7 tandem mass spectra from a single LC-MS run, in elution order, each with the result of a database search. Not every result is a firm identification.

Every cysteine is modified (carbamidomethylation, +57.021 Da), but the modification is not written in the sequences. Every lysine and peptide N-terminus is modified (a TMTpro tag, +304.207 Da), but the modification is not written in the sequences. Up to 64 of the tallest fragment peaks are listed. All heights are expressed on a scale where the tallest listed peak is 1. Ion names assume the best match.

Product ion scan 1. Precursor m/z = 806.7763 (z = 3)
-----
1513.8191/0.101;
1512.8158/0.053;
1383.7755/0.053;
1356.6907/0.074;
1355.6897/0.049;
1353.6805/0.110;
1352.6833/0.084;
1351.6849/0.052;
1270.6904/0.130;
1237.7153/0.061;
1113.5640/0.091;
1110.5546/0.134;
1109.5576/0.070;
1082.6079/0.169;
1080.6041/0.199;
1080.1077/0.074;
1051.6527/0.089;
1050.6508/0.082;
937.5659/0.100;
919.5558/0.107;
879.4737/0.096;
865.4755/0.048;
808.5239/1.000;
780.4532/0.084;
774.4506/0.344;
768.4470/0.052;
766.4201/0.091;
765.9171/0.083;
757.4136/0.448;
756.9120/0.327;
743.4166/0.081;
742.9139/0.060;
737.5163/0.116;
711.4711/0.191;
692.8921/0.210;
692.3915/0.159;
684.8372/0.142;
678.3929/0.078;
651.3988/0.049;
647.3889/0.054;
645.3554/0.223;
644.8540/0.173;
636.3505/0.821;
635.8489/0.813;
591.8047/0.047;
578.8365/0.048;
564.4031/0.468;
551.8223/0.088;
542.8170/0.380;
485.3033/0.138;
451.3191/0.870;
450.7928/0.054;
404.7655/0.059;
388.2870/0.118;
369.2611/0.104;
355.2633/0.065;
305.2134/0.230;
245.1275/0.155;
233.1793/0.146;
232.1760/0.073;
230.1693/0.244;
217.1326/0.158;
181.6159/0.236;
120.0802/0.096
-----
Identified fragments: 451.3191 is y1, 564.4031 is y2, 711.4711 is y3, 808.5239 is y4, 404.7655 is y4++, 937.5659 is y5, 1050.6508 is y6, 737.5163 is b1, 369.2611 is b1++, 450.7928 is b2++, 591.8047 is b4++, 684.8372 is b6++, 919.5558 is y5-H2O, 485.3033 is b3-H3PO4++, 542.8170 is b4-H3PO4++, 1270.6904 is b6-H3PO4, 635.8489 is b6-H3PO4++, 1383.7755 is b7-H3PO4, 692.3915 is b7-H3PO4++, 1512.8158 is b8-H3PO4, 756.9120 is b8-H3PO4++, 217.1326 is internal PF-CO, 245.1275 is internal PF, 120.0802 is immonium F, 305.2134 is whole tag, 636.3505 is b6-H3PO4++ 13C, 692.8921 is b7-H3PO4++ 13C, 757.4136 is b8-H3PO4++ 13C, 1051.6527 is y6 13C
Assignment: KYS[+79.9663]DADIEPFLK
P(correct): 99%
Modified residues: phosphorylation on S3; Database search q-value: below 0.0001

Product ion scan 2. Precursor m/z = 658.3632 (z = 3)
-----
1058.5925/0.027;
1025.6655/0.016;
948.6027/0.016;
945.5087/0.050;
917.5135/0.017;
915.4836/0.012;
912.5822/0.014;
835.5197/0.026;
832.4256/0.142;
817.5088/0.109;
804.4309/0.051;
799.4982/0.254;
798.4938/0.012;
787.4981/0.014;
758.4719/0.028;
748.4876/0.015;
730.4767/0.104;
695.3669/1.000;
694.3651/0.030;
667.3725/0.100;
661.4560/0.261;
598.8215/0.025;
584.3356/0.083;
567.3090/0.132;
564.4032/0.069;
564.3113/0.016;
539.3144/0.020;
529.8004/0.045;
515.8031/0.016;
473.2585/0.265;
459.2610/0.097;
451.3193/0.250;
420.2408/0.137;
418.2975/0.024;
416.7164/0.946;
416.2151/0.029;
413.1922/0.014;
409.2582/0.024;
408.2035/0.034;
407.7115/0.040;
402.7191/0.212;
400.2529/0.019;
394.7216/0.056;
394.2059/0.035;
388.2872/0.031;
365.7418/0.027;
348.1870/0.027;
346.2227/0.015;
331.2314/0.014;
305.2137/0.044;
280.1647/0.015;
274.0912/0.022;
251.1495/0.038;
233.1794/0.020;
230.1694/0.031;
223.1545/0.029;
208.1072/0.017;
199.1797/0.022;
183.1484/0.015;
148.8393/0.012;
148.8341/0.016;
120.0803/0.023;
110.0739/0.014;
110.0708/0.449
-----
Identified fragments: 451.3193 is y1, 564.4032 is y2, 661.4560 is y3, 331.2314 is y3++, 748.4876 is y4, 915.4836 is y5, 420.2408 is b1, 567.3090 is b2, 695.3669 is b3, 832.4256 is b4, 416.7164 is b4++, 945.5087 is b5, 473.2585 is b5++, 1058.5925 is b6, 529.8004 is b6++, 730.4767 is y4-H2O, 365.7418 is y4-H2O++, 817.5088 is y5-H3PO4, 409.2582 is y5-H3PO4++, 407.7115 is b4-H2O++, 408.2035 is b4-NH3++, 564.3113 is b7-H3PO4++, 539.3144 is a2, 667.3725 is a3, 804.4309 is a4, 917.5135 is a5, 223.1545 is internal HL-CO, 251.1495 is internal HL, 413.1922 is internal FQH, 110.0708 is immonium H, 120.0803 is immonium F, 305.2137 is whole tag
Assignment: DFQHLIS[+79.9663]SPLK
P(correct): 55%
Could also be: DFQHLISS[+79.9663]PLK (40%)
Too few site-determining ions to place the modification firmly.

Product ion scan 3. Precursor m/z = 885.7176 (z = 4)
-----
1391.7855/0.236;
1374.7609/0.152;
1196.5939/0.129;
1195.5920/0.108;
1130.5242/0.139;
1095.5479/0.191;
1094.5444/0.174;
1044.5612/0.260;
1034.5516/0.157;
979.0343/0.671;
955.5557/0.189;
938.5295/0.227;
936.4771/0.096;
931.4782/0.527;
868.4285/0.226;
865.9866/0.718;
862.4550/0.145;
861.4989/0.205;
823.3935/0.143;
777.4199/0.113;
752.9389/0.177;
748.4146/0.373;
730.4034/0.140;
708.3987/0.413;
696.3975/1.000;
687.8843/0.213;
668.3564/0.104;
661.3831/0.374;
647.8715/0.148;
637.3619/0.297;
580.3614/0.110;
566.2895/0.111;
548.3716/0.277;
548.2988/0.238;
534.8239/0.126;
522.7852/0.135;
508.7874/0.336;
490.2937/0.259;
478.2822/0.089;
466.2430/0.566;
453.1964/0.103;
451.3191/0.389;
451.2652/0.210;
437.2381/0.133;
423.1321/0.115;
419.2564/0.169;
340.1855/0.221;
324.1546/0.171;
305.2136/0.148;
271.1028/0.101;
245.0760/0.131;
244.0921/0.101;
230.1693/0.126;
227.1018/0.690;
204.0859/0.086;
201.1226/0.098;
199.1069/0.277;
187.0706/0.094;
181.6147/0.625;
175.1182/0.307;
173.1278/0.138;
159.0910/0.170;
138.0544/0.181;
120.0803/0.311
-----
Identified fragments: 175.1182 is y1, 955.5557 is y8, 478.2822 is y8++, 534.8239 is y9++, 647.8715 is y11++, 1391.7855 is y12, 696.3975 is y12++, 752.9389 is y13++, 865.9866 is y15++, 979.0343 is y17++, 931.4782 is y24+++, 419.2564 is b1, 548.2988 is b2, 661.3831 is b3, 748.4146 is b4, 862.4550 is b5, 938.5295 is y8-NH3, 1374.7609 is y12-NH3, 687.8843 is y12-NH3++, 1034.5516 is y18-NH3++, 730.4034 is b4-H2O, 1044.5612 is b7-H3PO4, 173.1278 is internal LS-CO, 199.1069 is internal PE-CO, 201.1226 is internal LS, 227.1018 is internal PE, 324.1546 is internal PEP, 340.1855 is internal PEI, 437.2381 is internal PEIP, 453.1964 is internal PEPE, 305.2136 is whole tag
Assignment: NELSNS[+79.9663]ILSLQPEPEIPPELPPPRPHVR
P(correct): 95%
Modified residues: phosphorylation on S6; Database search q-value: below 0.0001
Looks chimeric with: NAFACFDEEATGTIQEDYLR, 3+, precursor 885.41. Ions: 451.2652 is y3, 490.2937 is b2, 566.2895 is y4, 637.3619 is b3, 708.3987 is b4, 823.3935 is y6, 868.4285 is b5, 936.4771 is y7, 1094.5444 is y9, 1130.5242 is b7, 1195.5920 is y10

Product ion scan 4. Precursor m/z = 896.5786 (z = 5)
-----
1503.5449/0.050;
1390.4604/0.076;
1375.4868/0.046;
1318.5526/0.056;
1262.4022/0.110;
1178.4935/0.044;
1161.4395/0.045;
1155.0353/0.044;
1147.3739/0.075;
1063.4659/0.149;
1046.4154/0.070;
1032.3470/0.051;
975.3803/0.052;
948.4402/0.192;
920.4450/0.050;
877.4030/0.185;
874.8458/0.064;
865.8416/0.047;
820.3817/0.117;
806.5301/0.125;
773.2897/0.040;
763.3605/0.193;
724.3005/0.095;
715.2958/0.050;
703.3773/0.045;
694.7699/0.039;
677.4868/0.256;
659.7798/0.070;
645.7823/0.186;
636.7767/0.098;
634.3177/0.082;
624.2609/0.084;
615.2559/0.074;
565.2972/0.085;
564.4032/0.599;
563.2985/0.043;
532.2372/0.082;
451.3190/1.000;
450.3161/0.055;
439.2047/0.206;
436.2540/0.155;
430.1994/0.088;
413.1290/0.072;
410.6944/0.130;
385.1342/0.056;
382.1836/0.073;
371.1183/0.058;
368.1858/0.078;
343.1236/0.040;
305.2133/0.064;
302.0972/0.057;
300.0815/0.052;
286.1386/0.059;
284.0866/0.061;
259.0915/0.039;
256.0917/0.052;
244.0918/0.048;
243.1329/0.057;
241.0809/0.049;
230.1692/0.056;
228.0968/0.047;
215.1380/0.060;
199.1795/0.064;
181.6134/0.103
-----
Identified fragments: 451.3190 is y1, 564.4032 is y2, 677.4868 is y3, 806.5301 is y4, 1155.0353 is y17++, 436.2540 is b1, 565.2972 is b2, 975.3803 is b6, 1046.4154 is b7, 1161.4395 is b8, 634.3177 is b3-H3PO4, 763.3605 is b4-H3PO4, 820.3817 is b5-H3PO4, 877.4030 is b6-H3PO4, 948.4402 is b7-H3PO4, 1063.4659 is b8-H3PO4, 1178.4935 is b9-H3PO4, 215.1380 is internal LE-CO, 241.0809 is internal EE-H2O, 243.1329 is internal LE, 244.0918 is internal NE, 259.0915 is internal EE, 286.1386 is internal GDL, 302.0972 is internal ADD, 305.2133 is whole tag
Assignment: MES[+79.9663]EGGADDS[+79.9663]AEEGDLLDDDDNEDRGDDQLELIK
P(correct): 90%
Modified residues: phosphorylation on S3 and phosphorylation on S10; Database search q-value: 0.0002

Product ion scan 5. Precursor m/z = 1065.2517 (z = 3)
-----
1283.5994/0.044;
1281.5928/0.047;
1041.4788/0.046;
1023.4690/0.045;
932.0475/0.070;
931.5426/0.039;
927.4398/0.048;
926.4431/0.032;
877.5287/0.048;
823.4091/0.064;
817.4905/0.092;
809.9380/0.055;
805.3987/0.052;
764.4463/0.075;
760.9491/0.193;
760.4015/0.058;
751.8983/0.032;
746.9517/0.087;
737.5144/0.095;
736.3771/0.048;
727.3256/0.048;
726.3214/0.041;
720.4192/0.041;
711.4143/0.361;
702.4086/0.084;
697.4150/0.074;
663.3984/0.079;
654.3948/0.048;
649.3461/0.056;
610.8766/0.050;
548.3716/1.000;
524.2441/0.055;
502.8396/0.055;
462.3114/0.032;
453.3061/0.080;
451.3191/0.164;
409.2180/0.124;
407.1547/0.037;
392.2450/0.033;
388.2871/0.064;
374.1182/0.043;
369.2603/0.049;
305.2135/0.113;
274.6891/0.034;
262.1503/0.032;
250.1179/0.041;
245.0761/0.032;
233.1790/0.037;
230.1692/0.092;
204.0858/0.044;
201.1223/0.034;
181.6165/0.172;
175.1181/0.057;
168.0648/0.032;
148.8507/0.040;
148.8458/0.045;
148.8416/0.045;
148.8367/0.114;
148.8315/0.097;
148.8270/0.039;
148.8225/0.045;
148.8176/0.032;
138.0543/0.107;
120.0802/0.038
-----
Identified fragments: 451.3191 is y1, 548.3716 is y2, 274.6891 is y2++, 663.3984 is y3, 764.4463 is y4, 877.5287 is y5, 737.5144 is b1, 369.2603 is b1++, 760.4015 is b8++, 809.9380 is b9++, 453.3061 is b3-H3PO4++, 502.8396 is b4-H3PO4++, 610.8766 is b6-H3PO4++, 654.3948 is b7-H3PO4++, 711.4143 is b8-H3PO4++, 760.9491 is b9-H3PO4++, 817.4905 is b10-H3PO4++, 931.5426 is b12-H3PO4++, 245.0761 is internal DE, 374.1182 is internal DEE, 305.2135 is whole tag, 932.0475 is b12-H3PO4++ 13C
Assignment: KVS[+79.9663]VSESNVLLDEEVLTDPK
P(correct): 95%
Modified residues: phosphorylation on S3

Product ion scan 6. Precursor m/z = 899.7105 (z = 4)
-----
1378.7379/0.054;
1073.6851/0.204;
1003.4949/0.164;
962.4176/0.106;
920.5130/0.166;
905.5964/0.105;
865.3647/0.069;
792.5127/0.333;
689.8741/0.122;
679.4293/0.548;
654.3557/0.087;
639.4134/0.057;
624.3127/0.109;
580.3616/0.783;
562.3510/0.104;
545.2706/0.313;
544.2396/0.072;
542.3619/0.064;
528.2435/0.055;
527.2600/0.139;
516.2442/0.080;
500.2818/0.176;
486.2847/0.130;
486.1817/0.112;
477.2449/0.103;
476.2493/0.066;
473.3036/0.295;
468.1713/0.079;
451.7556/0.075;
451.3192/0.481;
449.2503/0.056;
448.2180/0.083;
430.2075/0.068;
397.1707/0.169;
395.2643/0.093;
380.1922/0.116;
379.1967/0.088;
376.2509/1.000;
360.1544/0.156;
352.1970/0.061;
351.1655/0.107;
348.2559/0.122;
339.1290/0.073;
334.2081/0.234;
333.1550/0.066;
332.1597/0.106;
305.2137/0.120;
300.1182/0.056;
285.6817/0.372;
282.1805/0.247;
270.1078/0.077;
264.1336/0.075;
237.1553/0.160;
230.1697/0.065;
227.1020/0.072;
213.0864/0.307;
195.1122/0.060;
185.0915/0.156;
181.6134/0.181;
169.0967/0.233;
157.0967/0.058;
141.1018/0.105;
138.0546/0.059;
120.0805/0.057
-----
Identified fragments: 451.3192 is y1, 580.3616 is y2, 679.4293 is y3, 792.5127 is y4, 905.5964 is y5, 1073.6851 is y7, 376.2509 is b1, 473.3036 is b2, 562.3510 is y2-H2O, 920.5130 is b7-H3PO4, 348.2559 is a1, 542.3619 is a3, 141.1018 is internal AP-CO, 157.0967 is internal PS-CO, 169.0967 is internal AP, 185.0915 is internal PS, 195.1122 is internal PP, 213.0864 is internal PD, 227.1020 is internal EP, 270.1078 is internal PDG, 282.1805 is internal PAL, 300.1182 is internal SPD, 360.1544 is internal PDF, 379.1967 is internal PPPS, 380.1922 is internal PPGGA, 395.2643 is internal PALL, 397.1707 is internal PSPD, 476.2493 is internal PPPPS, 477.2449 is internal PPPGGA, 486.1817 is internal PDGSE, 528.2435 is internal PDFPA, 544.2396 is internal PSPDF, 120.0805 is immonium F, 305.2137 is whole tag
Assignment: APPPPSS[+79.9663]PPPGGAPDGSEPSPDFPALLVEK
P(correct): 60%
Could also be: APPPPS[+79.9663]SPPPGGAPDGSEPSPDFPALLVEK (20%)
Too few site-determining ions to place the modification firmly.

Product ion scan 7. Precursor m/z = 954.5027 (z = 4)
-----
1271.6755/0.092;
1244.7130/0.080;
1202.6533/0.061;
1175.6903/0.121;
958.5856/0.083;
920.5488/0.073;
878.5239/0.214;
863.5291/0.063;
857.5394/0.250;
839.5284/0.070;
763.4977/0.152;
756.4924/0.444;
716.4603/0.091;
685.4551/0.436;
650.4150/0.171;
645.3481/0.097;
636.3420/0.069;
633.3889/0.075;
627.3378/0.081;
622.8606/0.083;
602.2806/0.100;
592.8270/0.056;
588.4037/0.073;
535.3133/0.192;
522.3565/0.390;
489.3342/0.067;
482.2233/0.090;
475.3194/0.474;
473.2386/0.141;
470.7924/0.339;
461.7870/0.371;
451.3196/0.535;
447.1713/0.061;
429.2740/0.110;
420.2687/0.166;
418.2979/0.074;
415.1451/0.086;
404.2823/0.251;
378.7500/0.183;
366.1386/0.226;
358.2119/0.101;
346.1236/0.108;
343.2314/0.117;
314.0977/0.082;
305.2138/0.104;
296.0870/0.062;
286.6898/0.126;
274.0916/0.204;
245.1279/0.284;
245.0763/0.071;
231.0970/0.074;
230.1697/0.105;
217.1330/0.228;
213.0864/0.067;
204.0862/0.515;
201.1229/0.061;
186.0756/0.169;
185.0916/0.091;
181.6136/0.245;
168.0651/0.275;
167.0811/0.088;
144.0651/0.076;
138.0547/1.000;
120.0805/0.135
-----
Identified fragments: 451.3196 is y1, 522.3565 is y2, 650.4150 is y3, 763.4977 is y4, 878.5239 is y5, 1175.6903 is y8, 404.2823 is b1, 475.3194 is b2, 685.4551 is b4, 756.4924 is b5, 857.5394 is b6, 958.5856 is b7, 1202.6533 is b9, 633.3889 is y3-NH3, 1244.7130 is y9-H3PO4, 622.8606 is y9-H3PO4++, 839.5284 is b6-H2O, 1271.6755 is b10-H2O, 346.1236 is internal TED, 358.2119 is internal IPF, 447.1713 is internal TTED, 473.2386 is internal PFID, 602.2806 is internal PFIDE, 120.0805 is immonium F, 305.2138 is whole tag
Assignment: VAPLATTEDSLASIPFIDEPTS[+79.9663]PSIDLQAK
P(correct): 60%
Could also be: VAPLATT[+79.9663]EDSLASIPFIDEPTSPSIDLQAK (10%); VAPLATTEDS[+79.9663]LASIPFIDEPTSPSIDLQAK (10%)
Too few site-determining ions to place the modification firmly.

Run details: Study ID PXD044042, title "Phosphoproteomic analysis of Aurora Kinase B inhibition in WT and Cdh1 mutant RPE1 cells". The sample comes from Homo sapiens. The study asks how inhibition of Aurora kinase B with barasertib changes protein phosphorylation in wild-type and Cdh1 mutant RPE1 cells. Conditions were multiplexed with TMT16 labelling, and phosphopeptides were enriched and analysed; both runs hold the pooled labelled mix. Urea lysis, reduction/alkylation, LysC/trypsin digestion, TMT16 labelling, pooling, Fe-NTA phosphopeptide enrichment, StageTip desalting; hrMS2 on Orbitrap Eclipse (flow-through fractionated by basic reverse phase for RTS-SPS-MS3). Digestion of the proteins employed trypsin. Spectra from Orbitrap Eclipse, fragmentation method HCD.